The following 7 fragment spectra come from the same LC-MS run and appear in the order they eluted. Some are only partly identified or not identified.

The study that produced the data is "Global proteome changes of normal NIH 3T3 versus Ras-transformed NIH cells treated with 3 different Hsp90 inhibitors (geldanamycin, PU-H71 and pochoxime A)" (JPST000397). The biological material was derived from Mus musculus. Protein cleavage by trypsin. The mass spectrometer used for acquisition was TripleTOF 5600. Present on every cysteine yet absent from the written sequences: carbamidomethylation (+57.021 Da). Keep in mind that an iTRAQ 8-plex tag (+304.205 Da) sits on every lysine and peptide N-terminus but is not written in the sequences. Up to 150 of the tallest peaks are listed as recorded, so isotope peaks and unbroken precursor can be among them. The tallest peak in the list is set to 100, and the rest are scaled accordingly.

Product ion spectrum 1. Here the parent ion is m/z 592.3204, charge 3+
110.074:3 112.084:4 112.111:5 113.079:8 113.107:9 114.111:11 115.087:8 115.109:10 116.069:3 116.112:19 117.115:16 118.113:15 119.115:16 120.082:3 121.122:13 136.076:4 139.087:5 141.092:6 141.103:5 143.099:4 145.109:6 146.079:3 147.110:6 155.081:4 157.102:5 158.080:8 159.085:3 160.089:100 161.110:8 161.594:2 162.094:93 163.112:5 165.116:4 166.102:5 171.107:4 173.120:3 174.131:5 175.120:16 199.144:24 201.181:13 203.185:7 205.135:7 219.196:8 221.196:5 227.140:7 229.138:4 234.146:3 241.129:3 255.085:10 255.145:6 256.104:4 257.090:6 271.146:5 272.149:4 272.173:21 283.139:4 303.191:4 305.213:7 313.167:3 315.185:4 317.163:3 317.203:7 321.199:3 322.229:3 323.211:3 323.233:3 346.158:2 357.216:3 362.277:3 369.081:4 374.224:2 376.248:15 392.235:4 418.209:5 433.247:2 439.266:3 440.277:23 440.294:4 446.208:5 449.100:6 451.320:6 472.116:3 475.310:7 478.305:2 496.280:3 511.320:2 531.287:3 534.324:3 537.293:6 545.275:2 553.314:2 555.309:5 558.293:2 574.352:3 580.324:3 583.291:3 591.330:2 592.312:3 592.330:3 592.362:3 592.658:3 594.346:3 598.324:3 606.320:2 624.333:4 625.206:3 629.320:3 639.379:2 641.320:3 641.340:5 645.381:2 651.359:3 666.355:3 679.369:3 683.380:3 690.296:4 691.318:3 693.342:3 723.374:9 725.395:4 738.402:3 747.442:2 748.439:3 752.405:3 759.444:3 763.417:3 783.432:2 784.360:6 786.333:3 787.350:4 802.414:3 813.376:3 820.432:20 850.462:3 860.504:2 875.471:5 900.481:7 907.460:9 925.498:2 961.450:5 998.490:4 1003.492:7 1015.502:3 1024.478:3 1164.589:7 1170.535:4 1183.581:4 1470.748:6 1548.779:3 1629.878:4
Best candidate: AVLGDDEITREPR (0.75)
Peak assignments: 113.107 is reporter ion; 114.111 is reporter ion; 115.109 is reporter ion; 116.112 is reporter ion; 117.115 is reporter ion; 118.113 is reporter ion; 119.115 is reporter ion; 121.122 is reporter ion; 175.120 is y1; 255.145 is y2-NH3; 272.173 is y2; 376.248 is b1; 475.310 is b2; 641.340 is y5-NH3; 679.369 is b10-NH3^2+; 752.405 is b11^2+; 875.471 is b6; 900.481 is y7; 998.490 is y8-NH3; 1015.502 is y8; 1170.535 is y10-NH3

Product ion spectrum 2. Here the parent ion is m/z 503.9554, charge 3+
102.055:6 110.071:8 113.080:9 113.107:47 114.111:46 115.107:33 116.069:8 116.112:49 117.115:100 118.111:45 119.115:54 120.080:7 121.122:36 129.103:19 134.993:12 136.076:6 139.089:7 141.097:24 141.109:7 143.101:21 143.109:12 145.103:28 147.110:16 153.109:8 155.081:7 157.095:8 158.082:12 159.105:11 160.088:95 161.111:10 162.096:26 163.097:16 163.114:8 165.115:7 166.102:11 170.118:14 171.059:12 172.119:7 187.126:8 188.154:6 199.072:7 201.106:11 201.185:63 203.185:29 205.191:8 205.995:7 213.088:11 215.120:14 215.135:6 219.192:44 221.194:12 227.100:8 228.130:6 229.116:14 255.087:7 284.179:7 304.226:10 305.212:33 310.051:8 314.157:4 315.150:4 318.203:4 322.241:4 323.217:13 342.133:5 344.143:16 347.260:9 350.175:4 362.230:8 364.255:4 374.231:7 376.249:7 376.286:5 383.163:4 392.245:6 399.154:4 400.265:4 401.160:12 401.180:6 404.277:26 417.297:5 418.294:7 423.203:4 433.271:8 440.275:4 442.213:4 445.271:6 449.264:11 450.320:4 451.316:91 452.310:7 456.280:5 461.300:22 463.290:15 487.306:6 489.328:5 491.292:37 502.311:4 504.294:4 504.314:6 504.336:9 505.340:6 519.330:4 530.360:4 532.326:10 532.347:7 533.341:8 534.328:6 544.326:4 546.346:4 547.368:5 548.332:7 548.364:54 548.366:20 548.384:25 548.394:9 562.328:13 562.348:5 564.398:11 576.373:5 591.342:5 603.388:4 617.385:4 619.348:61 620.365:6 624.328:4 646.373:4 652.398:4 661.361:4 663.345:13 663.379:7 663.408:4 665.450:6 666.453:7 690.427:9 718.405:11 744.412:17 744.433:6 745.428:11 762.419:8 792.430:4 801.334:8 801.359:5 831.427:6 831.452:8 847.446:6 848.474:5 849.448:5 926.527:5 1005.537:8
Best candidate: WAGVEDPK (0.80)
Peak assignments: 102.055 is imm. E; 113.107 is reporter ion; 114.111 is reporter ion; 115.107 is reporter ion; 116.112 is reporter ion; 117.115 is reporter ion; 118.111 is reporter ion; 119.115 is reporter ion; 121.122 is reporter ion; 305.212 is cleaved tag; 451.316 is y1; 463.290 is a1; 491.292 is b1; 530.360 is y2-H2O; 534.328 is a2; 544.326 is b2-H2O; 548.366 is y2; 562.328 is b2; 591.342 is a3; 619.348 is b3; 646.373 is y3-NH3; 718.405 is b4; 792.430 is y4; 847.446 is b5

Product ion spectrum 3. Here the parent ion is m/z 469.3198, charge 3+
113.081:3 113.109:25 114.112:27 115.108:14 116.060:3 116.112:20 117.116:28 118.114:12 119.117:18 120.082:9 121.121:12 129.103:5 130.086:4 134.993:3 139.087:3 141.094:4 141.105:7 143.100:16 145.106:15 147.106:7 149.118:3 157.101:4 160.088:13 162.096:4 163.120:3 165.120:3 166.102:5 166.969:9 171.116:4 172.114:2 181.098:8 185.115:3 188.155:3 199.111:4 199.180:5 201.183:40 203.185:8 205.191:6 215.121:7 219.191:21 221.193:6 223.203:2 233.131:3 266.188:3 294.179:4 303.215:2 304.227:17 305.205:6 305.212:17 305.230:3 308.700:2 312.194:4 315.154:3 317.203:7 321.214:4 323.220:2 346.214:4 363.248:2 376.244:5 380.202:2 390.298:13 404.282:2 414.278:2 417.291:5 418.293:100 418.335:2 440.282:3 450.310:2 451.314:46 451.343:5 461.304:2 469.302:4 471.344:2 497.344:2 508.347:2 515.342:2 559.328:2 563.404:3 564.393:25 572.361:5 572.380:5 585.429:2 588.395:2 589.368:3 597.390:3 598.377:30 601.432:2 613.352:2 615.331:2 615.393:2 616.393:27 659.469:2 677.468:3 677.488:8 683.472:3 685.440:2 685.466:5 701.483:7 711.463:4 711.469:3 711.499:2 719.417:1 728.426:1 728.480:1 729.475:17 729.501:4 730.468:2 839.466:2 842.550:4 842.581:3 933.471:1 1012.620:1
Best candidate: LPTLLLK (0.45); IPTIIIK (0.45)
Peak assignments for the first candidate: 113.109 is reporter ion; 114.112 is reporter ion; 115.108 is reporter ion; 116.112 is reporter ion; 117.116 is reporter ion; 118.114 is reporter ion; 119.117 is reporter ion; 121.121 is reporter ion; 305.212 is cleaved tag; 390.298 is a1; 418.293 is b1; 451.314 is y1; 497.344 is b2-H2O; 515.342 is b2; 564.393 is y2; 588.395 is a3; 598.377 is b3-H2O; 616.393 is b3; 659.469 is y3-H2O; 677.488 is y3; 701.483 is a4; 711.469 is b4-H2O; 729.475 is b4; 842.550 is b5

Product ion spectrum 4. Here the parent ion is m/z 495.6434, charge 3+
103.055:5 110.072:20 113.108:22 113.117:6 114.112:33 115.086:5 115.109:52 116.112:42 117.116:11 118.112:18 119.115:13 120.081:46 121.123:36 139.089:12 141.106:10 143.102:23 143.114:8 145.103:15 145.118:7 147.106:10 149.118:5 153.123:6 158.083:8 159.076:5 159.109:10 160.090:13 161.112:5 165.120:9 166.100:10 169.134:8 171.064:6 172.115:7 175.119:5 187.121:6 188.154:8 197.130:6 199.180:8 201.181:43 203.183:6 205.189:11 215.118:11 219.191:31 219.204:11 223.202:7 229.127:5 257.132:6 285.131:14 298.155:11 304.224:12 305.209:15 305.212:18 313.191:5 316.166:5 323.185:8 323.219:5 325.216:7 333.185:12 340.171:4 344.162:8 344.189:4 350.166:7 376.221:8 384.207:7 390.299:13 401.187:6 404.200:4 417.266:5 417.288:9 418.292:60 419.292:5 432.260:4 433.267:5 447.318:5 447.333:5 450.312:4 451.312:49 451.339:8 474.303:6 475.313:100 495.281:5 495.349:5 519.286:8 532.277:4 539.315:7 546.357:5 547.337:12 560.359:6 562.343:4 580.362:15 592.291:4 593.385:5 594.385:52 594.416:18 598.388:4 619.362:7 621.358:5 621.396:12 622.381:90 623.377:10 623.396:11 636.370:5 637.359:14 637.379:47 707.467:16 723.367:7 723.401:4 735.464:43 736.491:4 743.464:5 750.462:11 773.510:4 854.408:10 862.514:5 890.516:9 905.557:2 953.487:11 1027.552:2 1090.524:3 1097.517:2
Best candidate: LGFLLGEK (0.95)
Peak assignments: 113.108 is reporter ion; 113.117 is reporter ion; 114.112 is reporter ion; 115.109 is reporter ion; 116.112 is reporter ion; 117.116 is reporter ion; 118.112 is reporter ion; 119.115 is reporter ion; 305.209 is cleaved tag; 390.299 is a1; 418.292 is b1; 419.292 is b1 isotope; 447.318 is a2; 451.312 is y1; 475.313 is b2; 562.343 is y2-H2O; 580.362 is y2; 594.385 is a3; 619.362 is y3-H2O; 622.381 is b3; 637.379 is y3; 707.467 is a4; 735.464 is b4; 750.462 is y4; 905.557 is b6

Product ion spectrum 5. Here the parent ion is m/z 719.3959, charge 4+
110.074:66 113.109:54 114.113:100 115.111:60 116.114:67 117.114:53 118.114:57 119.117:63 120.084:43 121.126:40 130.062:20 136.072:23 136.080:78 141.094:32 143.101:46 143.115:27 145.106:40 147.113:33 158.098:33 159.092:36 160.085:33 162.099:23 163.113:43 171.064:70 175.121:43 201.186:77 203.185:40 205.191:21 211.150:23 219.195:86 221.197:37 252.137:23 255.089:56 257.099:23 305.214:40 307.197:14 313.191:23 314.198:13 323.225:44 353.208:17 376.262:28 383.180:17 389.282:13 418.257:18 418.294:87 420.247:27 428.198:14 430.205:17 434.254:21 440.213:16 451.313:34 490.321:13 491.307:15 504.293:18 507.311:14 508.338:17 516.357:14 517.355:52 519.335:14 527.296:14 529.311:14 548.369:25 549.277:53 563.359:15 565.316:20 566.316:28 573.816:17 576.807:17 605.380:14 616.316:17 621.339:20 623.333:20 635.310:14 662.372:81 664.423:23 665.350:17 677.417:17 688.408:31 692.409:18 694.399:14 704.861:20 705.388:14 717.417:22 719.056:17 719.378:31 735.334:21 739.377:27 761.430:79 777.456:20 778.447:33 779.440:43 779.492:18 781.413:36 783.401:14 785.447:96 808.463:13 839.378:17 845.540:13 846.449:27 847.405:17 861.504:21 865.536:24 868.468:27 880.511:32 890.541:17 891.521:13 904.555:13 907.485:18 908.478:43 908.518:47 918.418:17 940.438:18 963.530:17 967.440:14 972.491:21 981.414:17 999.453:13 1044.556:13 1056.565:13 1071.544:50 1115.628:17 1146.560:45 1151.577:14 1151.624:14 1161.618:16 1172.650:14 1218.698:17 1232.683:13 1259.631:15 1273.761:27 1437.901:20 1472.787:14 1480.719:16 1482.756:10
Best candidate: no peptide assigned

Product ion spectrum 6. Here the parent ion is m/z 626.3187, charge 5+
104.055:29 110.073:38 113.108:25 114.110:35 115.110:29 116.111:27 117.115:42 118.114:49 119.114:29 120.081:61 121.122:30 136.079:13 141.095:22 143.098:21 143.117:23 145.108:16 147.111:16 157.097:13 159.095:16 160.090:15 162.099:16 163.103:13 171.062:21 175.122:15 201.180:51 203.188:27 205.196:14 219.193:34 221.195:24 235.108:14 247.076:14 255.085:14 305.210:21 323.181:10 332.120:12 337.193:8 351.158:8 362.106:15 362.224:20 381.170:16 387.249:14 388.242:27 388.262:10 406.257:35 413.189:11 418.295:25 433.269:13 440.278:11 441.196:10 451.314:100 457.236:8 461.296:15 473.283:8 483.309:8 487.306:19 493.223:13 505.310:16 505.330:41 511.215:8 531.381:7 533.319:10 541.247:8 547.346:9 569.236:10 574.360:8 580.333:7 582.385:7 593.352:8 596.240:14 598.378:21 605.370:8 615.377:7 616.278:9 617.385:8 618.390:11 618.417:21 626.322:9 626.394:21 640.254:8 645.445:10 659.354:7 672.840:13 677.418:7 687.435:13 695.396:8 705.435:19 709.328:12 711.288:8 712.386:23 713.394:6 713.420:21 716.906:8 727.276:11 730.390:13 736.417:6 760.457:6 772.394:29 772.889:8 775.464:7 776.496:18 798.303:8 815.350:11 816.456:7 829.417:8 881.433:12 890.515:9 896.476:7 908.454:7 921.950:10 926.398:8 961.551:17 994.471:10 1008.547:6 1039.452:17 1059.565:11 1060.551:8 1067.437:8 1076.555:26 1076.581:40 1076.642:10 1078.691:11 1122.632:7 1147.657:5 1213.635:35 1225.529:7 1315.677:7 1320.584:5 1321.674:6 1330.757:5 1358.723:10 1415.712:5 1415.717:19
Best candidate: not identified

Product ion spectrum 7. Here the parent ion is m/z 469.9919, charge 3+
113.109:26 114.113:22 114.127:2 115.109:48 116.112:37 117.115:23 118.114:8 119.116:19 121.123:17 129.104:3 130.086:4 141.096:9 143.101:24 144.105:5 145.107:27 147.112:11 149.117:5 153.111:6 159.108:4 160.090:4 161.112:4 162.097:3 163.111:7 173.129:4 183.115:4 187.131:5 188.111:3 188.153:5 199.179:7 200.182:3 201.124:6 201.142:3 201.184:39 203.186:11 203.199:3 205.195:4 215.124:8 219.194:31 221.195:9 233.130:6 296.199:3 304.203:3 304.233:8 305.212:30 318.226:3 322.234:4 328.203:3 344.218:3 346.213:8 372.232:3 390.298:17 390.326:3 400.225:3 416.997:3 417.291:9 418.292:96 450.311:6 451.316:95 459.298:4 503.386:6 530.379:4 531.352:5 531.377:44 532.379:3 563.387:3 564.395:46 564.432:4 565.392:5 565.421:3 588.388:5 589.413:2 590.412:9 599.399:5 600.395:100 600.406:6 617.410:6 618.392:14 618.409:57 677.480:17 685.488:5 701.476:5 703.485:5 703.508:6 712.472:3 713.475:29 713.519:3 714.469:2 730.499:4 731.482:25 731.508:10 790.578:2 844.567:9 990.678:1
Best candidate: ILSILLK (0.70)
Peak assignments: 113.109 is reporter ion; 114.113 is reporter ion; 115.109 is reporter ion; 116.112 is reporter ion; 117.115 is reporter ion; 118.114 is reporter ion; 119.116 is reporter ion; 201.124 is LS internal; 305.212 is cleaved tag; 390.298 is a1; 418.292 is b1; 451.316 is y1; 503.386 is a2; 531.377 is b2; 532.379 is b2 isotope; 564.395 is y2; 590.412 is a3; 600.406 is b3-H2O; 618.409 is b3; 677.480 is y3; 713.475 is b4-H2O; 731.508 is b4; 790.578 is y4; 844.567 is b5; 990.678 is y6